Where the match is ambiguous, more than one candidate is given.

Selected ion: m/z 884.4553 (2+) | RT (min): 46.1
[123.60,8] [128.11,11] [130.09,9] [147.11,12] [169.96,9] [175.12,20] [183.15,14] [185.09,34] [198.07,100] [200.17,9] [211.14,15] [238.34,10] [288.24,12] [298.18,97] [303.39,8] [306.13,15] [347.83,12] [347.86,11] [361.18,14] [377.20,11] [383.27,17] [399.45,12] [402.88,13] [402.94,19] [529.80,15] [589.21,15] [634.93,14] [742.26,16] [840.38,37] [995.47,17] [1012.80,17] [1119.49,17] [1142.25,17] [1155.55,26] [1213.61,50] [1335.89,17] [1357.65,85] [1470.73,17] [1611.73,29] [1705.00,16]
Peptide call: SPLITTTTITTTC[+57.0215]TEK (prob. 90%)
Modified residues: carbamidomethylation on C13 | Monoisotopic mass: 1766.8972 Da | Precursor error: -0.6 ppm | Intensity explained: 36%
Peaks accounted for: 130.09 -> y1-17; 147.11 -> y1; 185.09 -> b2; 298.18 -> b3; 377.20 -> y3; 840.38 -> y7; 1155.55 -> y10; 1357.65 -> y12; 1470.73 -> y13

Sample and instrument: Species: Schistosoma mansoni. Sample conditions: material: esophageal fragment of adult worm; time: adult, 45 days after mouse infection. Digested with trypsin. Which instrument? Q Exactive HF.